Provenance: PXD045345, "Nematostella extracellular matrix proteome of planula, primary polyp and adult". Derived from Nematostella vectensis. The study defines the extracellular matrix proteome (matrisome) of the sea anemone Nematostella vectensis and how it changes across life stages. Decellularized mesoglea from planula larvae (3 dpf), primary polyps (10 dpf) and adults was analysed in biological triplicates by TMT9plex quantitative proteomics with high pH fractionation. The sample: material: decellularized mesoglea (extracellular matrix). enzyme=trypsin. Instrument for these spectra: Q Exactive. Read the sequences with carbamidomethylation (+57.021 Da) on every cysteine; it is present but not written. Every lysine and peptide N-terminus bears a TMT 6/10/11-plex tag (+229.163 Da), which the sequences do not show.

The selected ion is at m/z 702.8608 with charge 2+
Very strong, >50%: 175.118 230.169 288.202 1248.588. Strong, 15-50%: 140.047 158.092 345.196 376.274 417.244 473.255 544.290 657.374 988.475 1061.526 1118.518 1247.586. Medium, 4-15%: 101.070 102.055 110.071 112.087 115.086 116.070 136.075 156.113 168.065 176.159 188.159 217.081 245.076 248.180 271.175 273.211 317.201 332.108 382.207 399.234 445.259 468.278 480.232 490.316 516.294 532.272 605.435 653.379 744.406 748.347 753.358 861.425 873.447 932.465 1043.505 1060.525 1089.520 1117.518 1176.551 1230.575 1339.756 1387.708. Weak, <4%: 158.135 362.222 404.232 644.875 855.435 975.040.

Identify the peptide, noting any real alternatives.
DQALSEDELR, probability 99%

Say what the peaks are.
101.070 immonium Q
102.055 immonium E
112.087 immonium R-17
158.092 y1-17
175.118 y1
217.081 internal SE
230.169 cleaved tag
245.076 internal ED
271.175 y2-17
288.202 y2
317.201 a1
332.108 internal SED
345.196 b1
399.234 y3-18
417.244 y3
445.259 a2
473.255 b2
516.294 a3
532.272 y4
544.290 b3
657.374 b4
744.406 b5
748.347 y6
855.435 b6-18
861.425 y7
873.447 b6
932.465 y8
988.475 b7
1043.505 y9-17
1060.525 y9
1089.520 a8
1117.518 b8

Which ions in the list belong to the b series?
b1, b2, b3, b4, b5, b6, b7 and b8.

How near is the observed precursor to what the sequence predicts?
Calc. m/z 702.8620, error -1.8 ppm.

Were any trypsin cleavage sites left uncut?
Missed cleavages: none.